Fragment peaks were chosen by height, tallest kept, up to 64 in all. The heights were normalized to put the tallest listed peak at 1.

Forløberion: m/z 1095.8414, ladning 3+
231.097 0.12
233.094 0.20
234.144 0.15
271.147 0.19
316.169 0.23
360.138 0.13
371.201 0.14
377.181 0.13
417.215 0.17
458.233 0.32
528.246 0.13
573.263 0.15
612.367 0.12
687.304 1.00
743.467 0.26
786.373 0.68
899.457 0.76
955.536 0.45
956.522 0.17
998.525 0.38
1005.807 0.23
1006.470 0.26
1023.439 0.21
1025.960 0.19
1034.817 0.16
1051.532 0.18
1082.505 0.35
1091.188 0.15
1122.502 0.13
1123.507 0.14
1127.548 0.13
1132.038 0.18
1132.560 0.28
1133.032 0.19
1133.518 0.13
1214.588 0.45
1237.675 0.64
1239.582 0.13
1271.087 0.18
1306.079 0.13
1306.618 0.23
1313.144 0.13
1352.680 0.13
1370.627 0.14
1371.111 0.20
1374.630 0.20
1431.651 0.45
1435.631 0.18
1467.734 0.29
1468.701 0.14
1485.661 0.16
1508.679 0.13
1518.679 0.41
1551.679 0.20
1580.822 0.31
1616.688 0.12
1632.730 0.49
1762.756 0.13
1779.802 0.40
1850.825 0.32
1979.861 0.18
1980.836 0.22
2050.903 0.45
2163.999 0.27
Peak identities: y6 = 687.304; y8 = 899.457; y7 = 786.373; y15 = 1632.730; y13 = 1431.651; y19 = 2050.903; y11 = 1214.588; y14 = 1518.679; y16 = 1779.802; y9 = 998.525; y20^2 = 1082.505; y4 = 458.233; y17 = 1850.825; y20 = 2163.999; b3 = 316.169; b12 = 1306.618; b9 = 1023.439; int MT = 233.094; y12 = 1374.630; y19^2 = 1025.960; y18 = 1979.861; y21^2 = 1132.038; b4 = 417.215; y27^2 = 1485.661; y2 = 234.144; y5 = 573.263; y21-NH3^2 = 1123.507; y25^2 = 1370.627; y3 = 371.201; y10 = 1127.548; y16-NH3 = 1762.756; b5-H2O = 528.246; int TEE = 360.138; int NYV = 377.181; b10 = 1122.502; int TE = 231.097
Rank 1: AIMTEEANYVIAEAFNSGC(cam)SEVLVNDSHSK
Match confidence: almost certain
Mods: carbamidomethylation on C19
Calculated mass: 3284.4966 Da
Precursor mass error: +1.8 ppm
Share of listed intensity explained: 64%
Backbone bonds with an ion: 23 of 29
Neutral mass: 3284.502 Da

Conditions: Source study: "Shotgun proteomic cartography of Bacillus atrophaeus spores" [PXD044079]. The biological material was derived from Bacillus atrophaeus ATCC 9372. Sample details: strain: ATCC 9372; material: spores; extract: SDS-PAGE single band, trypsin digest. Digestion was done with trypsin. Data acquired on Q Exactive HF.